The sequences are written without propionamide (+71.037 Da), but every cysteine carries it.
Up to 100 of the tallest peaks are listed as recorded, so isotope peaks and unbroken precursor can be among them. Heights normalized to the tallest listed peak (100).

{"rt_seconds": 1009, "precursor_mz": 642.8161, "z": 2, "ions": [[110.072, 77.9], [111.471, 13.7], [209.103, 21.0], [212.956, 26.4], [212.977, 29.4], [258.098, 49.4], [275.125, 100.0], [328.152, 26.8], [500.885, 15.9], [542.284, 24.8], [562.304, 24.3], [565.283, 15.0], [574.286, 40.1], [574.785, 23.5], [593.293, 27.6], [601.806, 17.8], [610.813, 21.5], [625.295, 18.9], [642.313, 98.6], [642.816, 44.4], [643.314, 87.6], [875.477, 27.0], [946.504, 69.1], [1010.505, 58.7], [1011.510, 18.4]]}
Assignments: y9+ (1010.51) | y10++ (574.29) | b2+ (275.13) | y8-CH4SO+ (875.48) | y10-CH4SO++ (542.28) | y10-H2O++ (565.28) | b3-H2O+ (328.15) | p++ (642.82) | internal-HA (209.10) | imm(H) (110.07) | y10++ iso1 (574.79) | y9+ iso1 (1011.51)
Interpretation: HHATNVGVM[+15.9949]FR, 60%
Observed mass: 1283.618 Da

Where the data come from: Material from Bos taurus was analysed. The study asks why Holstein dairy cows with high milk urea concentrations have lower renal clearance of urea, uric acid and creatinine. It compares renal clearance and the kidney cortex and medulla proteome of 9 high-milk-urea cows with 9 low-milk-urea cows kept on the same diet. Recorded for this sample: strain: German Holstein; material: kidney cortex and medulla; medium: total mixed ration, 15% crude protein. The sample was digested using trypsin. Measurements were performed with Q Exactive HF as the instrument.